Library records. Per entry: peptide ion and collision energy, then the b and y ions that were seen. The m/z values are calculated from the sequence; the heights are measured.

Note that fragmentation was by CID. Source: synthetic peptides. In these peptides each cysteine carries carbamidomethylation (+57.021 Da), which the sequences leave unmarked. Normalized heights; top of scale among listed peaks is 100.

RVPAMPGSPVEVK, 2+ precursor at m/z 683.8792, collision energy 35
1121.577=100.0 "b11"
555.307=70.1 "b5"
796.413=52.3 "b8"
812.451=37.7 "y8"
1220.646=37.0 "b12"
992.535=27.7 "b10"
246.181=22.5 "y2"
571.345=21.5 "y5"
556.294=20.9 "y11^2+"
1111.582=12.9 "y11"
561.292=11.0 "b11^2+"
610.826=9.0 "b12^2+"
424.267=7.1 "b4"
375.224=6.9 "y3"
496.771=6.6 "b10^2+"
256.177=6.1 "b2"
709.381=6.1 "b7"
447.237=5.3 "b9^2+"
1210.650=5.1 "y12"
943.492=4.6 "y9"
658.377=4.4 "y6"
652.360=4.3 "b6"
474.292=4.1 "y4"
715.398=2.8 "y7"
472.250=2.8 "y9^2+"
355.194=2.6 "b7^2+"
358.203=2.5 "y7^2+"
353.230=1.5 "b3"
893.466=1.5 "b9"
406.729=0.8 "y8^2+"
1014.529=0.8 "y10"

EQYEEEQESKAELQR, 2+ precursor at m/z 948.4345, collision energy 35
831.468=100.0 "y7"
819.884=89.9 "y13^2+"
616.341=82.8 "y5"
1088.569=64.1 "y9"
1217.612=57.8 "y10"
960.511=43.3 "y8"
1346.655=42.6 "y11"
545.304=41.7 "y4"
416.238=39.6 "y7^2+"
416.262=39.6 "y3"
744.436=33.9 "y6"
738.352=19.8 "y12^2+"
1480.607=18.0 "b12"
1475.697=16.4 "y12"
1065.401=15.1 "b8"
1351.565=13.2 "b11"
673.831=12.7 "y11^2+"
1638.761=12.3 "y13"
808.300=9.8 "b6"
609.310=8.3 "y10^2+"
679.257=7.6 "b5"
1721.750=6.1 "b14"
1152.433=5.8 "b9"
1280.528=5.2 "b10"
1593.692=5.2 "b13"
303.178=3.7 "y2"
936.358=3.6 "b7"
550.214=3.6 "b4"
421.172=1.8 "b3"
676.286=1.6 "b11^2+"
797.349=1.5 "b13^2+"
640.768=0.7 "b10^2+"
740.807=0.6 "b12^2+"
861.379=0.2 "b14^2+"

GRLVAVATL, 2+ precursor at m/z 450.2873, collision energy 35
384.740=100.0 "b8^2+"
596.388=71.7 "b6"
667.425=43.8 "b7"
304.187=32.9 "y3"
768.473=31.2 "b8"
233.150=24.2 "y2"
497.319=10.3 "b5"
426.282=6.6 "b4"
474.292=4.5 "y5"
403.255=4.4 "y4"
334.216=4.1 "b7^2+"
132.102=3.5 "y1"
327.214=0.7 "b3"
213.645=0.7 "b4^2+"
573.361=0.5 "y6"
214.130=0.5 "b2"
686.445=0.4 "y7"
421.777=0.4 "y8^2+"
298.698=0.2 "b6^2+"
249.163=0.1 "b5^2+"

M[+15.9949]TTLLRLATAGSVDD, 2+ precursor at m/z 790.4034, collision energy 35
1088.613=100.0 "b10"
723.885=77.5 "b14^2+"
916.528=72.5 "b8"
664.278=50.5 "y7"
1017.576=45.8 "b9"
732.407=37.0 "b6"
492.194=30.2 "y5"
563.231=29.3 "y6"
616.837=19.1 "b12^2+"
1145.635=15.6 "b11"
666.362=14.6 "y13^2+"
666.371=14.6 "b13^2+"
1232.667=14.6 "b12"
845.491=13.6 "b7"
1004.501=13.4 "y10"
1117.585=11.6 "y11"
848.400=11.5 "y9"
544.810=10.6 "b10^2+"
735.316=10.3 "y8"
573.321=7.9 "b11^2+"
1331.717=7.4 "y13"
1331.735=7.4 "b13"
576.306=6.7 "b5"
435.172=5.7 "y4"
348.140=4.8 "y3"
249.072=4.4 "y2"
249.090=4.4 "b2"
1230.669=3.8 "y12"
559.296=3.3 "y11^2+"
463.222=1.9 "b4"
509.292=1.8 "b9^2+"
350.138=1.6 "b3"
1432.764=0.6 "y14"

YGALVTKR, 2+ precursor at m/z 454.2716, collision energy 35
503.330=100.0 "y4"
404.262=69.7 "y3"
292.129=60.1 "b3"
616.414=51.4 "y5"
372.740=50.9 "y7^2+"
344.229=42.2 "y6^2+"
221.092=40.0 "b2"
504.282=32.8 "b5"
405.213=25.6 "b4"
687.451=18.7 "y6"
744.473=17.0 "y7"
308.711=11.4 "y5^2+"
175.119=10.4 "y1"
303.214=6.6 "y2"
733.424=2.9 "b7"
252.169=2.7 "y4^2+"
605.329=1.6 "b6"
367.216=0.2 "b7^2+"

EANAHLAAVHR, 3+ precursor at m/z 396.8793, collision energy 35
482.283=100.0 "y4"
312.178=85.2 "y2"
402.235=78.7 "y7^2+"
411.246=61.7 "y3"
494.775=52.4 "y9^2+"
241.645=44.4 "y4^2+"
437.754=42.1 "y8^2+"
206.127=34.2 "y3^2+"
333.706=25.1 "y6^2+"
277.164=18.8 "y5^2+"
156.593=17.0 "y2^2+"
175.119=15.5 "y1"
553.320=13.0 "y5"
354.177=12.4 "b7^2+"
507.759=5.3 "b10^2+"
530.294=4.4 "y10^2+"
666.405=3.0 "y6"
201.087=2.5 "b2"
523.226=1.2 "b5"
778.384=0.5 "b8"
318.659=0.4 "b6^2+"
707.347=0.4 "b7"
636.310=0.3 "b6"
315.130=0.3 "b3"
262.117=0.2 "b5^2+"
877.453=0.1 "b9"
803.464=0.1 "y7"
1014.512=0.1 "b10"

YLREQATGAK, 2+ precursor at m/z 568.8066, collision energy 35
990.500=100.0 "b9"
919.463=33.0 "b8"
761.394=32.7 "b6"
376.219=28.4 "y4"
862.442=28.1 "b7"
275.171=23.4 "y3"
562.298=17.0 "b4"
704.357=16.7 "y7"
690.357=16.6 "b5"
447.256=15.3 "y5"
487.275=11.0 "y9^2+"
433.256=10.9 "b3"
860.458=10.6 "y8"
218.150=8.2 "y2"
430.733=7.0 "y8^2+"
973.543=6.7 "y9"
460.235=5.4 "b8^2+"
495.754=3.4 "b9^2+"
277.155=3.3 "b2"
575.315=3.2 "y6"
381.201=0.6 "b6^2+"
352.682=0.2 "y7^2+"

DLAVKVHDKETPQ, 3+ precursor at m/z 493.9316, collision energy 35
626.338=100.0 "y11^2+"
626.387=100.0 "b6"
477.238=55.7 "y8^2+"
667.359=53.1 "b12^2+"
244.129=28.1 "y2"
618.833=17.3 "b11^2+"
147.076=13.9 "y1"
602.314=12.8 "y5"
427.704=12.7 "y7^2+"
229.118=12.0 "b2"
541.285=8.4 "y9^2+"
439.740=6.5 "b8^2+"
399.224=4.5 "b4"
717.341=3.1 "y6"
568.309=2.9 "b10^2+"
300.155=2.7 "b3"
359.174=2.6 "y6^2+"
382.227=2.0 "b7^2+"
527.319=1.7 "b5"
345.177=0.8 "y3"
854.400=0.7 "y7"
953.469=0.7 "y8"
763.446=0.4 "b7"
264.163=0.3 "b5^2+"
878.473=0.1 "b8"

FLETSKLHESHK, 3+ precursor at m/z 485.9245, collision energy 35
598.307=100.0 "y10^2+"
654.849=31.5 "y11^2+"
655.330=31.5 "b11^2+"
533.786=29.8 "y9^2+"
261.160=25.8 "b2"
390.202=4.6 "b3"
637.305=2.7 "y5"
500.246=2.5 "y4"
478.764=2.4 "b8^2+"
543.285=2.3 "b9^2+"
371.204=2.2 "y3"
375.698=1.2 "y6^2+"
750.389=1.1 "y6"
319.156=0.9 "y5^2+"
439.746=0.9 "y7^2+"
819.461=0.8 "b7"
147.113=0.8 "y1"
410.234=0.5 "b7^2+"
706.377=0.4 "b6"
578.282=0.4 "b5"
491.250=0.3 "b4"
250.627=0.3 "y4^2+"
284.172=0.2 "y2"
1085.563=0.2 "b9"
186.106=0.1 "y3^2+"
1172.595=0.1 "b10"
956.520=0.1 "b8"
878.484=0.1 "y7"
965.516=0.1 "y8"

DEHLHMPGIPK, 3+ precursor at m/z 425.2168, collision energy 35
511.324=100.0 "y5"
382.136=66.9 "b3"
382.163=66.9 "b6^2+"
256.166=55.4 "y5^2+"
632.279=50.4 "b5"
515.742=35.5 "b9^2+"
316.643=24.6 "b5^2+"
515.287=19.7 "y9^2+"
321.686=19.4 "y6^2+"
244.166=19.2 "y2"
414.271=15.4 "y4"
763.319=14.4 "b6"
446.757=13.4 "y8^2+"
390.215=6.6 "y7^2+"
642.364=6.4 "y6"
564.269=6.3 "b10^2+"
245.077=6.3 "b2"
459.200=4.5 "b8^2+"
495.220=3.9 "b4"
147.113=2.8 "y1"
1030.477=2.8 "b9"
357.250=1.7 "y3"
779.423=1.0 "y7"
917.393=0.8 "b8"
579.808=0.8 "y10^2+"
248.114=0.6 "b4^2+"
860.372=0.1 "b7"
892.507=0.1 "y8"

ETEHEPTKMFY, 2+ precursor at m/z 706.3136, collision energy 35
615.777=100.0 "b10^2+"
786.385=63.6 "y6"
626.242=46.5 "b5"
329.150=32.3 "y2"
542.242=23.4 "b9^2+"
526.747=18.6 "y8^2+"
952.437=18.3 "b8"
915.428=13.0 "y7"
497.199=10.5 "b4"
1083.478=10.4 "b9"
641.792=9.8 "y10^2+"
824.342=9.6 "b7"
588.285=8.6 "y4"
460.190=8.0 "y3"
1052.487=7.6 "y8"
591.268=7.3 "y9^2+"
458.218=6.5 "y7^2+"
476.722=4.8 "b8^2+"
1230.546=4.3 "b10"
231.098=1.7 "b2"
723.294=1.6 "b6"
1181.530=0.9 "y9"
360.140=0.9 "b3"
362.151=0.5 "b6^2+"
345.170=0.3 "y5^2+"
393.696=0.2 "y6^2+"

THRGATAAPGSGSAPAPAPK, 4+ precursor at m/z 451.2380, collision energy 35
580.345=100.0 "y6"
408.202=38.0 "b14^3+"
290.676=29.5 "y6^2+"
611.800=26.6 "b14^2+"
567.632=18.2 "y19^3+"
576.281=16.1 "b13^2+"
384.523=11.5 "b13^3+"
532.765=6.2 "b12^2+"
326.195=4.3 "y7^2+"
412.255=3.5 "y4"
504.254=2.6 "b11^2+"
383.701=1.8 "b8^2+"
651.382=1.8 "y7"
520.262=1.4 "b18^3+"
369.711=1.4 "y8^2+"
483.293=1.3 "y5"
440.553=1.2 "b15^3+"
464.232=1.2 "b16^3+"
695.845=1.0 "b16^2+"
460.738=1.0 "b10^2+"
244.166=0.8 "y2"
496.583=0.6 "b17^3+"
206.631=0.6 "y4^2+"
766.395=0.5 "b8"
355.513=0.5 "b12^3+"
738.414=0.5 "y8"
336.505=0.3 "b11^3+"
432.228=0.3 "b9^2+"
518.775=0.3 "y12^2+"
348.183=0.3 "b7^2+"
441.738=0.3 "y10^2+"
198.111=0.2 "b3^2+"
312.664=0.2 "b6^2+"
552.613=0.2 "b19^3+"
315.203=0.1 "y3"
554.293=0.1 "y13^2+"
523.274=0.1 "b5"
239.114=0.1 "b2"
589.812=0.1 "y14^2+"
262.140=0.1 "b5^2+"
147.113=0.1 "y1"
521.946=0.1 "y18^3+"
624.321=0.1 "b6"
242.150=0.1 "y5^2+"
795.436=0.1 "y9"
640.336=0.1 "y15^2+"
288.488=0.1 "b9^3+"
779.890=0.1 "b18^2+"
939.489=0.1 "y11"
704.365=0.1 "y17^2+"
256.137=0.1 "b8^3+"
175.096=0.1 "b5^3+"
744.371=0.1 "b17^2+"
1007.502=0.1 "b11"
208.779=0.1 "b6^3+"
232.458=0.1 "b7^3+"

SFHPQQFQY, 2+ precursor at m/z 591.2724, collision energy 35
500.735=100.0 "b8^2+"
1000.464=37.7 "b8"
872.405=20.8 "b7"
725.337=16.6 "b6"
182.081=11.0 "y1"
436.706=9.4 "b7^2+"
372.167=7.2 "b3"
310.140=6.9 "y2"
457.208=6.9 "y3"
810.378=6.0 "y6"
597.278=2.7 "b5"
947.437=1.4 "y7"
235.108=0.7 "b2"
235.113=0.7 "b4^2+"
363.172=0.6 "b6^2+"
474.222=0.5 "y7^2+"
547.756=0.2 "y8^2+"
585.267=0.2 "y4"
299.143=0.1 "b5^2+"